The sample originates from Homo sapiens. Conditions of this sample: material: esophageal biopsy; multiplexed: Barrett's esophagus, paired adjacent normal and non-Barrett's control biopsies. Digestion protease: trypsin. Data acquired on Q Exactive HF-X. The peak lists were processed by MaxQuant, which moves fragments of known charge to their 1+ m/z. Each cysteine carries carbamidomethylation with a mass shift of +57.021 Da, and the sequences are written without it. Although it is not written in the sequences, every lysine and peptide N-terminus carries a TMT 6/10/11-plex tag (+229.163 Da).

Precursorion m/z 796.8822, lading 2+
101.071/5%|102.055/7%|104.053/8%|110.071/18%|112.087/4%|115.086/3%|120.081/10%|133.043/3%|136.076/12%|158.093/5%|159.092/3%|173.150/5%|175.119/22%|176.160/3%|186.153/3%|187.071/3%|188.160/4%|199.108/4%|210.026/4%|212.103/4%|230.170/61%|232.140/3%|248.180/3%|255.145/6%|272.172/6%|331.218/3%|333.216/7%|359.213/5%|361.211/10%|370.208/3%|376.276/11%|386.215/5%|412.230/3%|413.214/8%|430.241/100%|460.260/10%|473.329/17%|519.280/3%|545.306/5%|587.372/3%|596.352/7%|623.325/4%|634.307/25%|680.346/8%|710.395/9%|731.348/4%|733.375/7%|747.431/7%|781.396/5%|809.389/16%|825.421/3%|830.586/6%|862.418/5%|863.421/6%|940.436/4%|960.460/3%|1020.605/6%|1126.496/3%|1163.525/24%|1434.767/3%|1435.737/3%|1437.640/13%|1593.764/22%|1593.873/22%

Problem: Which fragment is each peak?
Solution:
y(1): 175.119
y(2): 232.140
y(4): 430.241
y(6): 731.348
b(1): 361.211
b(3): 519.280
b(4): 634.307
b(5): 733.375
b(6): 862.418
b(8): 1163.525
y(1)-NH3: 158.093
y(4)-H2O: 412.230
y(4)-NH3: 413.214
a(1): 333.216
immonium E: 102.055
immonium M: 104.053
immonium R-NH3: 112.087
immonium W: 159.092
intact tag: 230.170

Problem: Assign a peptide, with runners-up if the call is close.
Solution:
#1 MASDVEWDPTGR | 99%

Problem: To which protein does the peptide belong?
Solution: Eukaryotic translation initiation factor 3 subunit B (EIF3B, P55884), residues 653 to 664.